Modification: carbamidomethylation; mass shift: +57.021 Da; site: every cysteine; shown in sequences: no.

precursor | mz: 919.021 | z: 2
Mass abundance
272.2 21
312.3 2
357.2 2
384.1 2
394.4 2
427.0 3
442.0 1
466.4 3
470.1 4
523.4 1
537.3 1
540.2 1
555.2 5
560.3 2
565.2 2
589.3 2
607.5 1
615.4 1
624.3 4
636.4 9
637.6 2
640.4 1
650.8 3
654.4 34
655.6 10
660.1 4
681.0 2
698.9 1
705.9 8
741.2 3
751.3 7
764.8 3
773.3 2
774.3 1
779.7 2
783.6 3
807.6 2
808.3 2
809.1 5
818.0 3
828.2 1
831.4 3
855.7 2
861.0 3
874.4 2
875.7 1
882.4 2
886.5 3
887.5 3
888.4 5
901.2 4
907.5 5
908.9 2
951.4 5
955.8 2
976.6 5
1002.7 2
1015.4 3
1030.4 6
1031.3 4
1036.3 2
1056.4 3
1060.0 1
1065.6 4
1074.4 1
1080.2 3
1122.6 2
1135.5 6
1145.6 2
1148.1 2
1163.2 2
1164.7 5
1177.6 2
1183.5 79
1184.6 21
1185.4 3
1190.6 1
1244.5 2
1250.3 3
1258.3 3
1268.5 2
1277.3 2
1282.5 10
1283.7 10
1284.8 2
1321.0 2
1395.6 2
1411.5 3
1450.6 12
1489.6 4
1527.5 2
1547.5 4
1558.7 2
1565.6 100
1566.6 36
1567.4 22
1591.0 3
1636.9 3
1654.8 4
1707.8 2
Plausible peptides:
#1 ALLEKVPAELICLDPR - high, 99%
Modified residues: only the fixed ones | Calculated monoisotopic mass: 1836.0179 Da | Share of listed intensity explained: 62% | Cleavages seen: 9 of 15 | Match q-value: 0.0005 | Source protein: WD repeat-containing protein 46 (WDR46, O15213) | Residues: 504-519
Peak annotations: b(14) = 1565.6, y(10) = 1183.5, b(14) M+1 = 1566.6, b(6) = 654.4, y(10) M+1 = 1184.6, y(2) = 272.2, b(13) = 1450.6, b(6) M+1 = 655.6, y(11) = 1282.5, b(6)-H2O = 636.4, y(12)^2+ = 705.9, b(7) = 751.3, b(5) = 555.2, b(9) = 951.4, y(5) = 660.1, y(8) = 1015.4, b(4) = 427.0, y(7) = 886.5

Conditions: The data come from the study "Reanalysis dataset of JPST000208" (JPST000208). Source species: Homo sapiens. Protein digestion was performed with trypsin. These spectra were measured on LTQ Orbitrap Velos. The fragment scans are low resolution (about ±0.5 m/z).